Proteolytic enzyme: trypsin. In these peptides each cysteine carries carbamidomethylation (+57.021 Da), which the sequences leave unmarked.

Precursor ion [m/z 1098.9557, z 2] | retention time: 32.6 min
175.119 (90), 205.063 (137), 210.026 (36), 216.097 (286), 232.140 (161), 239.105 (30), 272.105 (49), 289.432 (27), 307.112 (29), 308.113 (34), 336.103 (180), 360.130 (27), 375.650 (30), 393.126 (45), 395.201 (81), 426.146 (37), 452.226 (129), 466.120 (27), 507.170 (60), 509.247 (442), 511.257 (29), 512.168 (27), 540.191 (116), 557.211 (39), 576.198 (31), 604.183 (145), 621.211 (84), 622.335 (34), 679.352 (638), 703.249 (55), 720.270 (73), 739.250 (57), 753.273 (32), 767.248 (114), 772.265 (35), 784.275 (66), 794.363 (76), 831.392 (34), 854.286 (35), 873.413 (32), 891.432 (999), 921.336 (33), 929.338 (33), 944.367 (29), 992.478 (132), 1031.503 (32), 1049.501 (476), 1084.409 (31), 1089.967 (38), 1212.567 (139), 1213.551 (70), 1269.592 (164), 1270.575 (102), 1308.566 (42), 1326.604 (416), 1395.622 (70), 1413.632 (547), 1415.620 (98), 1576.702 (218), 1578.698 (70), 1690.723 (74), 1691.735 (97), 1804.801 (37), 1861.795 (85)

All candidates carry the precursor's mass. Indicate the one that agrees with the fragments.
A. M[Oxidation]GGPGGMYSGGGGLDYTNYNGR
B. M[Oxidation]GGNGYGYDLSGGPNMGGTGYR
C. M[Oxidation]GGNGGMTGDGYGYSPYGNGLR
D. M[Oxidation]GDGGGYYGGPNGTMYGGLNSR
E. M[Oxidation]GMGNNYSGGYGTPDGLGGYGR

E

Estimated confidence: good, 90%
Other possibilities: MGM[Oxidation]GNNYSGGYGTPDGLGGYGR: speculative, 10%
Interpreted peaks for the leading candidate: 175.119 -> y1 | 232.140 -> y2 | 395.201 -> y3 | 452.226 -> y4 | 509.247 -> y5 | 622.335 -> y6 | 679.352 -> y7 | 891.432 -> y9 | 992.478 -> y10 | 1049.501 -> y11 | 1212.567 -> y12 | 1269.592 -> y13 | 1326.604 -> y14 | 1413.632 -> y15 | 1576.702 -> y16 | 1804.801 -> y18 | 1861.795 -> y19 | 205.063 -> b2 | 336.103 -> b3 | 393.126 -> b4 | 507.170 -> b5 | 621.211 -> b6 | 784.275 -> b7 | 873.413 -> y9-H2O | 1031.503 -> y11-H2O | 1395.622 -> y15-H2O | 272.105 -> b3-CH4SO | 557.211 -> b6-CH4SO | 604.183 -> b6-NH3 | 767.248 -> b7-NH3 | 854.286 -> b8-NH3 | 1084.409 -> b11-CH4SO | 308.113 -> a3 | 360.130 -> internal-GMGN